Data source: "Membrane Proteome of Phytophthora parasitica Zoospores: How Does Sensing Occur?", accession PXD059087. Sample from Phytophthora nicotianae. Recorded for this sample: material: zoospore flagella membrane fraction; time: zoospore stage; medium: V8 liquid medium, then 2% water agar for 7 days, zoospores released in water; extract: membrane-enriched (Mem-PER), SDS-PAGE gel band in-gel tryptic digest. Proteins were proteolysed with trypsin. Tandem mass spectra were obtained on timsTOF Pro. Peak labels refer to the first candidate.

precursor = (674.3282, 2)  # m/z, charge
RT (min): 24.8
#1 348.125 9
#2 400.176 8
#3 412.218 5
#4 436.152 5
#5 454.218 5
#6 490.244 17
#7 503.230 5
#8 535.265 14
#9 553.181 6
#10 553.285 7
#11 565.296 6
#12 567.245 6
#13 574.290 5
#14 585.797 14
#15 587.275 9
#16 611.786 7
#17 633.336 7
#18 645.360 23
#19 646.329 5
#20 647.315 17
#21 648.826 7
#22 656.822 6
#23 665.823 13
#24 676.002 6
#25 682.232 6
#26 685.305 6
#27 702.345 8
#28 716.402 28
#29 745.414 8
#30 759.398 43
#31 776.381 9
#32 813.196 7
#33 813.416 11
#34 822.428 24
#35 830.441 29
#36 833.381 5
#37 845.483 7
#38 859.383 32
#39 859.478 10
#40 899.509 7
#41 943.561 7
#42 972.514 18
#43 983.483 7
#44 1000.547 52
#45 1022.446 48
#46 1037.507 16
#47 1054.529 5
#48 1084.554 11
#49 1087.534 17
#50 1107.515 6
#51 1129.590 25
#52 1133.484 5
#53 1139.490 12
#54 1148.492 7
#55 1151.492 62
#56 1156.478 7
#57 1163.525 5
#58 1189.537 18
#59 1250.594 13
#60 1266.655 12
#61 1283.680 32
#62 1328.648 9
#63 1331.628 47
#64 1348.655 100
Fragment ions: y5 = 645.36, y6 +A = 716.40, y7 +N = 830.44, y9 +GL = 1000.55, y10 +E = 1129.59, y10(2+) = 565.30, b3 +M(+15.99)AE = 348.13, y7-17 = 813.42, b7-18 = 685.31, precursor-17(2+) = 665.82
Candidate peptides:
1. M(+15.99)AEGLNADEIIR (90%)
Chemical formula: C55H94N16O21S; Monoisotopic mass: 1346.6500 Da; Error: -6.1 ppm; Measured neutral mass: 1346.642 Da; Order taken from the database: M1-A2, G4-L5, D8-R12